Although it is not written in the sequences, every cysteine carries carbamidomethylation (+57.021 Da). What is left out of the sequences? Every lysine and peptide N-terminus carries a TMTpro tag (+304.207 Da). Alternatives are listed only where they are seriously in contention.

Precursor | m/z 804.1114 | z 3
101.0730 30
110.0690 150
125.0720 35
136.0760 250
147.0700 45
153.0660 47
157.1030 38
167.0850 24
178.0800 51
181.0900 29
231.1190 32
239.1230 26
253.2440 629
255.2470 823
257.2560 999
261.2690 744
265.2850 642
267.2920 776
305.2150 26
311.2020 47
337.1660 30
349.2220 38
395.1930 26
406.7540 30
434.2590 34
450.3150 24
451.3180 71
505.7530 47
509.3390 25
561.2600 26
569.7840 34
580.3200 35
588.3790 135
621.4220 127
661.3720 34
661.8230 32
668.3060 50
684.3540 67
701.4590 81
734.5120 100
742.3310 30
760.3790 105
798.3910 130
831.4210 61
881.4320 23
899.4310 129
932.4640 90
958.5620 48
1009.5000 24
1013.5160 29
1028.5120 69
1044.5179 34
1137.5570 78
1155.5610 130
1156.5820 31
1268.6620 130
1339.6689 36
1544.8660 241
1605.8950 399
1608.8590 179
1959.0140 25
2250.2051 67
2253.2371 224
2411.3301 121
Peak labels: 136.0760 is imm. Y, 110.0690 is imm. H, 588.3790 is y2, 1268.6620 is b8, 798.3910 is b4, 1155.5610 is b7, 899.4310 is b5, 701.4590 is y3, 1137.5570 is b7-H2O, 451.3180 is y1, 684.3540 is b3, 958.5620 is y5, 1339.6689 is b9, 434.2590 is b1, 406.7540 is y4-NH3++, 305.2150 is cleaved tag, 1009.5000 is b6-H2O, 881.4320 is b5-H2O
Proposed peptides:
1. ESYNTQQLALEQLHK (almost certain)
PTMs: only the fixed ones | Precursor mass error: -1.1 ppm | Order not shown by the fragments: S2-Y3, E11-Q12

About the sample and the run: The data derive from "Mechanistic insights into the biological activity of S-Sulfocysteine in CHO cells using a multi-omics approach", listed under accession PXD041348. Species sampled: Cricetulus griseus. The sample: run type: fraction series; strain: CHO-K1 GS; material: cells; extract: tryptic peptides, high pH reversed-phase fraction; fraction: fraction 2. Digestion protease: trypsin. Data acquired on timsTOF Pro.